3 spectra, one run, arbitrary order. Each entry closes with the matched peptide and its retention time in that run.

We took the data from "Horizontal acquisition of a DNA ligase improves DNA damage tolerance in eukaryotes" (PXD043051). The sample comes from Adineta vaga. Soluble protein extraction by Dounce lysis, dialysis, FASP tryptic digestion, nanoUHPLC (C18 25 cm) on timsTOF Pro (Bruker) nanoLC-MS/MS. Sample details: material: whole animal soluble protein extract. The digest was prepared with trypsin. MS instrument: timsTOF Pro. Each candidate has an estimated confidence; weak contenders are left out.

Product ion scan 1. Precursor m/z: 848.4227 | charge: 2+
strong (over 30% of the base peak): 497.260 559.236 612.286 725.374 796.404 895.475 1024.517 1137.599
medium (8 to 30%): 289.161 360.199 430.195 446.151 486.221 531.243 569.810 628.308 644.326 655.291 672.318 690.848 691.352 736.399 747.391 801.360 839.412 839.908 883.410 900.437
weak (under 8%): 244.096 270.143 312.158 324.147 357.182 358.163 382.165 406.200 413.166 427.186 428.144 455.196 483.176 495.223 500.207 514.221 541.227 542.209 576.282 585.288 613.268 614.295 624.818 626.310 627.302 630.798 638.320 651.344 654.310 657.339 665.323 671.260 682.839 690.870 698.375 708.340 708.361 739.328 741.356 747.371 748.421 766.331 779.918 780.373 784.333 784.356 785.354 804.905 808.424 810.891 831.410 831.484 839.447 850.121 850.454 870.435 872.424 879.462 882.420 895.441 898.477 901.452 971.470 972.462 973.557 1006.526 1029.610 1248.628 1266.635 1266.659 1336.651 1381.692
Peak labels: 289.161 (y2), 360.199 (y3), 497.260 (y4), 612.286 (y5), 725.374 (y6), 796.404 (y7), 895.475 (y8), 1024.517 (y9), 1137.599 (y10), 1266.635 (y11), 690.848 (y12^2), 747.391 (y13^2), 804.905 (y14^2), 430.195 (b4), 559.236 (b5), 672.318 (b6), 801.360 (b7), 900.437 (b8), 971.470 (b9), 1336.651 (b12), 708.340 (y6-NH3), 1248.628 (y11-H2O), 624.818 (y11-H2O^2), 413.166 (b4-NH3), 541.227 (b5-H2O), 542.209 (b5-NH3), 654.310 (b6-H2O), 655.291 (b6-NH3), 784.333 (b7-NH3), 882.420 (b8-H2O), 883.410 (b8-NH3), 531.243 (a5), 644.326 (a6), 839.412 (precursor-H2O^2), 839.908 (precursor-NH3^2), 486.221 (int(NELE)), 691.352 (y12^2+i)
Match: SDINELEVALDHANR (high, 99%)
Elution time: 65.9 minutes

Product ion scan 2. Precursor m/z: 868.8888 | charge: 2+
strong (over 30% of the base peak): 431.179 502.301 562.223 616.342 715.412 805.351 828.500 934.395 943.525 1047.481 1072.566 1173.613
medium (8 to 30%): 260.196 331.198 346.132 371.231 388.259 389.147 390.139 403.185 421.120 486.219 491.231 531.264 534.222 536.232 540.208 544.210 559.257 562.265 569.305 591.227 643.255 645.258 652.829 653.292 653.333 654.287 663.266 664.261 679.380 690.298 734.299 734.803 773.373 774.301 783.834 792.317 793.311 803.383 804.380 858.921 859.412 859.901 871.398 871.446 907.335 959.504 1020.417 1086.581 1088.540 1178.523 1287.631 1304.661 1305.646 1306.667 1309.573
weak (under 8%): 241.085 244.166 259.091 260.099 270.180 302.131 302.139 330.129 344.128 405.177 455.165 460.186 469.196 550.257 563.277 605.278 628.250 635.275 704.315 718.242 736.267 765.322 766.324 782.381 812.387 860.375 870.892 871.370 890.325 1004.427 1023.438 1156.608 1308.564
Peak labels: 244.166 (y2), 491.231 (y4), 562.265 (y5), 805.351 (y7), 403.185 (y7^2), 934.395 (y8), 1047.481 (y9), 1178.523 (y10), 654.287 (y11^2), 734.299 (y12^2), 783.834 (y13^2), 270.180 (b3), 559.257 (b5), 690.298 (b6), 803.383 (b7), 531.264 (a5), 860.375 (precursor-NH3^2), 734.803 (y12^2+i)
Match: VAVC[Carbamidomethyl]EMLENEASC[Carbamidomethyl]PK (high, 99%)
Elution time: 51.0 minutes

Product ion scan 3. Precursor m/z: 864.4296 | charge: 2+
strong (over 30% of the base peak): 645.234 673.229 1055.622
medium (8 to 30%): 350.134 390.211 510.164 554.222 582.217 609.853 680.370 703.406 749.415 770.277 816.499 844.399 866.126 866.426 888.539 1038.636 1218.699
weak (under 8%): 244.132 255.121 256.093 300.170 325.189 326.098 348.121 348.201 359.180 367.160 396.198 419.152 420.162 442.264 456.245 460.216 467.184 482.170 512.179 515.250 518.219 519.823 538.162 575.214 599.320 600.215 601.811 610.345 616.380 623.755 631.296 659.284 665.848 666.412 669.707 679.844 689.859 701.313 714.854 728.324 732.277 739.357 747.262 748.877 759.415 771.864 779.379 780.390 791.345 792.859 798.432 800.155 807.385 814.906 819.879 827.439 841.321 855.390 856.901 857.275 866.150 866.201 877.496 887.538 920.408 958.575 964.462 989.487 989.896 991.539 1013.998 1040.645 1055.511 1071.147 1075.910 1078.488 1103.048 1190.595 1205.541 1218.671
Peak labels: 390.211 (y4), 616.380 (y6), 703.406 (y7), 816.499 (y8), 887.538 (y9), 958.575 (y10), 1055.622 (y11), 1218.671 (y12), 609.853 (y12^2), 689.859 (y13^2), 350.134 (b3), 510.164 (b4), 673.229 (b5), 770.277 (b6), 841.321 (b7), 482.170 (a4), 645.234 (a5), 888.539 (y9+i)
Match: YAN[Deamidated]C[Carbamidomethyl]YPAALSLIASGR (fairly high, 95%)
Elution time: 73.3 minutes